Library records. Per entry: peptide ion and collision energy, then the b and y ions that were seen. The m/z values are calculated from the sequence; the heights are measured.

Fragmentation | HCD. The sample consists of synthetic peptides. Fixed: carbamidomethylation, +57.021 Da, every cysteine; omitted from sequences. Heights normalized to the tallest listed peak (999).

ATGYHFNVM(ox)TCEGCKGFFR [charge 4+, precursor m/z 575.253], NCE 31
(173.092 430) <b2>
(175.119 210) <y1>
(322.187 110) <y2>
(407.705 80) <y6++>
(436.216 240) <y7++>
(445.711 40) <b8++>
(469.256 110) <y3>
(500.737 150) <y8++>
(526.277 559) <y4>
(530.236 40) <b5>
(580.752 390) <y9++>
(631.276 899) <y10++>
(635.945 679) <y15+++>
(654.372 180) <y5>
(677.304 100) <b6>
(704.794 490) <y11++>
(709.306 999) <y17+++>
(742.989 490) <y18+++>
(754.328 150) <y12++>
(791.347 190) <b7>
(811.350 230) <y13++>
(814.403 100) <y6>
(871.424 280) <y7>
(884.884 250) <y14++>
(890.416 160) <b8>
(953.413 50) <y15++>
(1000.467 220) <y8>
(1160.498 90) <y9>
(1261.545 60) <y10>

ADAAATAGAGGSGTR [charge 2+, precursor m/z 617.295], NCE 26
(175.119 30) <y1>
(187.071 60) <b2>
(258.108 380) <b3>
(329.146 340) <b4>
(333.188 50) <y3>
(400.183 250) <b5>
(420.220 40) <y4>
(477.242 80) <y5>
(501.230 130) <b6>
(524.263 20) <y13++>
(534.263 310) <y6>
(572.267 100) <b7>
(605.300 160) <y7>
(629.289 60) <b8>
(662.322 999) <y8>
(700.326 60) <b9>
(733.359 669) <y9>
(834.406 779) <y10>
(905.444 450) <y11>
(976.481 110) <y12>
(1047.518 20) <y13>

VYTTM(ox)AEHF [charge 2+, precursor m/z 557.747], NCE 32
(166.086 60) <y1>
(263.139 410) <b2>
(303.145 539) <y2>
(325.634 20) <y5++>
(364.187 60) <b3>
(376.158 70) <y6++>
(426.681 30) <y7++>
(432.188 120) <y3>
(475.208 20) <b8++>
(503.225 190) <y4>
(508.213 40) <y8++>
(650.260 240) <y5>
(751.308 360) <y6>
(852.356 999) <y7>
(1015.419 210) <y8>

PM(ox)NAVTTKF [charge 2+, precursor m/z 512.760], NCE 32
(166.086 260) <y1>
(245.095 789) <b2>
(294.181 749) <y2>
(359.138 440) <b3>
(395.229 250) <y3>
(430.175 999) <b4>
(464.234 20) <y8++>
(496.277 390) <y4>
(529.244 729) <b5>
(595.345 200) <y5>
(630.292 280) <b6>
(666.382 140) <y6>
(731.339 190) <b7>
(780.425 509) <y7>
(859.434 40) <b8>
(927.460 300) <y8>

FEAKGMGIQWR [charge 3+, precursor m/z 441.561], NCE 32
(175.119 250) <y1>
(277.118 190) <b2>
(348.155 30) <b3>
(361.198 370) <y2>
(488.263 290) <y8++>
(489.257 819) <y3>
(523.782 130) <y9++>
(533.272 40) <b5>
(588.303 60) <y10++>
(602.341 110) <y4>
(659.362 539) <y5>
(664.312 10) <b6>
(721.334 150) <b7>
(790.403 180) <y6>
(834.418 20) <b8>
(847.424 999) <y7>
(975.519 50) <y8>

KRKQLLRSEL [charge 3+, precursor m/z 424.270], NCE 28
(132.102 357) <y1>
(207.153 71) <b3++>
(271.182 143) <b4++>
(285.203 71) <b2>
(327.724 214) <b5++>
(413.298 71) <b3>
(493.803 143) <y8++>
(504.278 500) <y4>
(570.354 785) <b9++>
(571.854 500) <y9++>
(617.362 999) <y5>
(730.446 571) <y6>

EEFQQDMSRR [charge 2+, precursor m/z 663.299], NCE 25
(175.119 370) <y1>
(259.092 130) <b2>
(396.693 30) <y6++>
(406.161 60) <b3>
(460.722 60) <y7++>
(534.256 999) <y8++>
(549.293 799) <y4>
(598.777 689) <y9++>
(662.278 80) <b5>
(664.320 90) <y5>
(777.305 330) <b6>
(1151.479 220) <b9>

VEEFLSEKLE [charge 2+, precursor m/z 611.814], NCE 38
(148.060 97) <y1>
(229.118 999) <b2>
(358.161 317) <b3>
(389.239 390) <y3>
(505.229 24) <b4>
(518.282 97) <y4>
(605.314 292) <y5>
(718.398 171) <y6>
(865.467 61) <y7>
(994.509 49) <y8>
(1075.567 24) <b9>

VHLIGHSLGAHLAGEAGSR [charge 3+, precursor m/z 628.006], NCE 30
(175.119 80) <y1>
(237.135 999) <b2>
(350.219 639) <b3>
(390.210 140) <y4>
(449.230 140) <y9++>
(463.303 30) <b4>
(513.260 30) <y11++>
(519.252 30) <y5>
(561.812 240) <b11++>
(569.802 40) <y12++>
(576.274 310) <y6>
(613.318 130) <y13++>
(618.354 90) <b12++>
(647.311 679) <y7>
(681.847 210) <y14++>
(710.358 549) <y15++>
(760.395 410) <y8>
(766.900 549) <y16++>
(823.442 859) <y17++>
(897.454 160) <y9>
(968.491 40) <y10>
(985.558 140) <b10>
(1025.512 250) <y11>
(1138.596 110) <y12>
(1225.628 100) <y13>

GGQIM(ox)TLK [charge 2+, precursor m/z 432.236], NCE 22
(115.050 190) <b2>
(147.113 569) <y1>
(243.109 430) <b3>
(260.197 130) <y2>
(356.193 60) <b4>
(361.245 200) <y3>
(375.215 220) <y6++>
(403.726 150) <y7++>
(503.228 30) <b5>
(508.280 529) <y4>
(621.364 999) <y5>
(749.423 120) <y6>